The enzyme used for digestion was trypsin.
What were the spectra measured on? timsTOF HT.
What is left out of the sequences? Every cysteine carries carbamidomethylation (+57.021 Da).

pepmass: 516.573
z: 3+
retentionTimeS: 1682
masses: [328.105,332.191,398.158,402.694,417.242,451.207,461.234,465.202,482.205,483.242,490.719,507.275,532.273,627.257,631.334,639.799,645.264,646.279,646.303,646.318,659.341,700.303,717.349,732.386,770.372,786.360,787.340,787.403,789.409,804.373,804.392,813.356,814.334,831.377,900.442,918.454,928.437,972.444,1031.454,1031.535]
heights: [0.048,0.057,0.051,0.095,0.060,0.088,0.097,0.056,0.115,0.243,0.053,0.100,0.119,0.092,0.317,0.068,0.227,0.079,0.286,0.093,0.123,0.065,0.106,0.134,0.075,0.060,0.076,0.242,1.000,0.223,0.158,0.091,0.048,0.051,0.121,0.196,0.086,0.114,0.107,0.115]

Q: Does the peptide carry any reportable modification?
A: None to report.

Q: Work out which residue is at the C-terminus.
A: That is arginine (R).

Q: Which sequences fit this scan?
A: HNETYVSAYGHNR
Certainty: 99%

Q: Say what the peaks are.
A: y4 at 483.24, y5 +Y at 646.30, y6 +A at 717.35, y7 +S at 804.37, y7^2 at 402.69, b4 at 482.21, b5 +Y at 645.26, b7 +VS at 831.38, y6-NH3 at 700.30, y7-H2O at 786.36, y7-NH3 at 787.34, y11-H2O^2 at 639.80, b5-H2O at 627.26, b7-H2O at 813.36, b7-NH3 at 814.33